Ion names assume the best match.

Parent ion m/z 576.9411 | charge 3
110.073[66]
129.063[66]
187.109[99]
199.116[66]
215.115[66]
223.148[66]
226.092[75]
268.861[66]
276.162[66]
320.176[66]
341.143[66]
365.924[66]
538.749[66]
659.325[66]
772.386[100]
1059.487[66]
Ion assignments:
276.162  y2+ +TR
538.749  y8++
659.325  y10++ +QL
772.386  y12++ +PE
1059.487  y8-NH3+
341.143  int. NPE
Call: ANPEQLEEQREETR, strong
PTMs: none; Mass error: -3.5 ppm; Matched intensity: 38%; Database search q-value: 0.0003; Organism: Escherichia coli; Precursor neutral mass: 1727.801 Da

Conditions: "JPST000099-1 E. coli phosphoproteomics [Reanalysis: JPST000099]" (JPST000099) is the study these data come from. The sample was obtained from Escherichia coli. Sample details: extract: phosphopeptide enrichment. The digest was prepared with trypsin. Spectra were acquired on TripleTOF 5600.